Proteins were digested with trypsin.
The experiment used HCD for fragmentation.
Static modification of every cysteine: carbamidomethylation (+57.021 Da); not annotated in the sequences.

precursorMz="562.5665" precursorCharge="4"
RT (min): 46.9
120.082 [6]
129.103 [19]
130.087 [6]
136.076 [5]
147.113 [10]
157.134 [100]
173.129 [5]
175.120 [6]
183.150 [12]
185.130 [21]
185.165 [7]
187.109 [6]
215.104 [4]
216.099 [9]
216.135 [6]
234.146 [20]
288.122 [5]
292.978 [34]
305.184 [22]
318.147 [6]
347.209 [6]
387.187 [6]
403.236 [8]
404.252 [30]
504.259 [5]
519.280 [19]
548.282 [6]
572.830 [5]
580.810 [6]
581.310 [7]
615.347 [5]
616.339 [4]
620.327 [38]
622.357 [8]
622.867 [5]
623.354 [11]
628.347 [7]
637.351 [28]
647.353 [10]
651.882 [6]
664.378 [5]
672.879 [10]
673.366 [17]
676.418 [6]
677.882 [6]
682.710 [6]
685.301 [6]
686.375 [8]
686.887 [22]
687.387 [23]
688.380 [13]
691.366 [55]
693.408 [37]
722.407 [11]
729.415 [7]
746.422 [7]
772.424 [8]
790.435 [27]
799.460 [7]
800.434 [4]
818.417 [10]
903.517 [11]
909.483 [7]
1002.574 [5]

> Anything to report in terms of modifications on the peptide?
Nope.

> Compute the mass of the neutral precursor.
2246.237 Da. Working: subtract the proton mass 1.00728 from the m/z, then multiply by 4.

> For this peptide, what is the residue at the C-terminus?
Lysine (K).

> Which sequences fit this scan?
AIEAFREGKKDVLVATDVASK
Posterior probability: 0.99

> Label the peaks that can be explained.
120.082  imm(F)
129.103  y1-H2O
130.087  y1-NH3
147.113  y1
157.134  a2
185.130  b2
187.109  internal-DV-CO
215.104  internal-DV
216.135  y2-H2O
234.146  y2
288.122  internal-ATD
305.184  y3
387.187  internal-VATD
404.252  y4
504.259  internal-EAFR
519.280  y5
620.327  y6
623.354  y12^2
688.380  b6
691.366  y7
729.415  b13^2
772.424  y8-H2O
790.435  y8
903.517  y9

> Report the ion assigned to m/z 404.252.
m/z 404.252 is due to y4, that is, the last 4 residues (VASK), charge 1+.

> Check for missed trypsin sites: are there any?
Missed cleavage count: 3; located after R6, K9 and K10.